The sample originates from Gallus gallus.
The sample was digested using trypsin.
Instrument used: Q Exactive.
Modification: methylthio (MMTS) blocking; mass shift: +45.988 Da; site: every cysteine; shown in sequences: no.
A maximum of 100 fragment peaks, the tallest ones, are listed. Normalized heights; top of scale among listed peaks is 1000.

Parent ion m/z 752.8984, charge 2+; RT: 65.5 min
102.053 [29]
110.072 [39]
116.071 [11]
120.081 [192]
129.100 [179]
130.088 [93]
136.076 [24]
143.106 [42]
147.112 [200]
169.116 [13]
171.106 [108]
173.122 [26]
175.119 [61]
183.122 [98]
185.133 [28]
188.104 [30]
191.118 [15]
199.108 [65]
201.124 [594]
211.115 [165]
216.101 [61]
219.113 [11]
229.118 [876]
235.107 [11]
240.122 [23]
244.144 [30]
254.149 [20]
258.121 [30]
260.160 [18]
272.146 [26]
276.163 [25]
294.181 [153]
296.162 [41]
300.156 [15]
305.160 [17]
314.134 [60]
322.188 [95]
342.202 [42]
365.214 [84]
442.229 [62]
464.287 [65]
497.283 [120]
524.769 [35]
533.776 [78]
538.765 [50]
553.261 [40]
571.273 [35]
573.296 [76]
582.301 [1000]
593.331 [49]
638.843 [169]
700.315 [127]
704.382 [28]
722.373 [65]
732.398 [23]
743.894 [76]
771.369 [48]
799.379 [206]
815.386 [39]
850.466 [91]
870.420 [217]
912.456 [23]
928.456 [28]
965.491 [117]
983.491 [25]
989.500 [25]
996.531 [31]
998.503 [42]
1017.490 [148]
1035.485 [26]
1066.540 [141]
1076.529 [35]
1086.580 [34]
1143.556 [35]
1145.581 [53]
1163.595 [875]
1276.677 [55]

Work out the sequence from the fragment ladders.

The 2+ precursor at m/z 752.8984 corresponds to a neutral mass of 1503.782 Da.

y series, C-terminal end first, starting from the mass of water plus a proton (19.018):
y1 147.112: +128.094 = K
y2 294.181: +147.069 = F
y4 464.287: +170.106 = maybe A + V, or G + L/I; order not shown
y5 593.331: +129.044 = E
y6 722.373: +129.042 = E
y7 850.466: +128.093 = K
y8 965.491: +115.025 = D
y9 1066.540: +101.049 = T
y10 1163.595: +97.055 = P
y11 1276.677: +113.082 = L/I
Step from the last y ion to MH+: 228.11 = maybe D + L/I, or E + V, or M + P; order not shown

b series, N-terminal residue first, counted from a proton (1.007):
b2 229.118: +228.111 = maybe D + L/I, or E + V, or M + P; order not shown
b3 342.202: +113.084 = L/I

Putting the steps together: (228.111 Da)LPTDKEE(170.106 Da)FK. This is not a full sequence. L = Leu or Ile.

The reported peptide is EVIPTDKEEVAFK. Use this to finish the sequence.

Gap 228.111 -> EV (228.111)
Gap 170.106 -> VA (170.106)
The whole peptide comes to 1503.782 Da, against 1503.782 measured.

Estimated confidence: high
What each peak is: 120.081 (F immonium); 130.088 (y1-NH3); 147.112 (y1); 191.118 (AF-CO internal); 199.108 (PT internal); 201.124 (a2); 219.113 (AF internal); 229.118 (b2); 294.181 (y2); 300.156 (EVA internal); 314.134 (PTD internal); 342.202 (b3); 442.229 (PTDK internal); 464.287 (y4); 524.769 (y9-H2O(2+)); 533.776 (y9(2+)); 571.273 (PTDKE internal); 573.296 (y10-H2O(2+)); 582.301 (y10(2+)); 593.331 (y5); 638.843 (y11(2+)); 700.315 (PTDKEE internal); 722.373 (y6); 743.894 (precursor-H2O(2+)); 850.466 (y7); 965.491 (y8); 1066.540 (y9); 1145.581 (y10-H2O); 1163.595 (y10); 1276.677 (y11)